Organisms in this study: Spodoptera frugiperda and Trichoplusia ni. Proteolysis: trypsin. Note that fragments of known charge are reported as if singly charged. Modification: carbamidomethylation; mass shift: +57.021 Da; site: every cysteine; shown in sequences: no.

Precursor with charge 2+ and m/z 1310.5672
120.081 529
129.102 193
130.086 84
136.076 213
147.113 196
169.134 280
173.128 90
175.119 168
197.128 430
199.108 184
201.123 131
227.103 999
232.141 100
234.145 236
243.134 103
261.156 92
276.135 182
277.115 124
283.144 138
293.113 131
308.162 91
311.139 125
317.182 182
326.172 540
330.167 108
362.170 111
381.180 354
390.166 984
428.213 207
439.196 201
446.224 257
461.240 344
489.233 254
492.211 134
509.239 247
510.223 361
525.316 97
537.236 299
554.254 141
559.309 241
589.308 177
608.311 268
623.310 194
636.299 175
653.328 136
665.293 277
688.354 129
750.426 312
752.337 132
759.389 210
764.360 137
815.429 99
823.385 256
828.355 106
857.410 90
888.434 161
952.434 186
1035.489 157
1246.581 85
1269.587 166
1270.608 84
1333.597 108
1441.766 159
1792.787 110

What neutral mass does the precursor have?
With 1.00728 as the proton mass, (m/z − 1.00728) × 2 = 2619.120 Da.

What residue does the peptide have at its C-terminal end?
Lysine, written K.

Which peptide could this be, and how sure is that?
VPEYFQYDNMSFFEAEIEM[Oxidation]SK
Confidence in the match: confident

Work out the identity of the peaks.
120.08 [imm. F]; 129.10 [y1-H2O]; 130.09 [y1-NH3]; 136.08 [imm. Y]; 147.11 [y1]; 169.13 [a2]; 197.13 [b2]; 234.15 [y2]; 308.16 [b3-H2O]; 317.18 [y3-CH4SO]; 326.17 [b3]; 381.18 [y3]; 390.17 [int PEY]; 439.20 [int YFQ]; 446.22 [y4-CH4SO]; 461.24 [a4]; 489.23 [b4]; 492.21 [y4-H2O]; 510.22 [y4]; 537.24 [int PEYF]; 559.31 [y5-CH4SO]; 608.31 [a5]; 623.31 [y5]; 636.30 [b5]; 665.29 [int PEYFQ]; 688.35 [y6-CH4SO]; 759.39 [y7-CH4SO]; 764.36 [b6]; 823.39 [y7]; 828.36 [int PEYFQY]; 888.43 [y8-CH4SO]; 952.43 [y8]; 1333.60 [y11]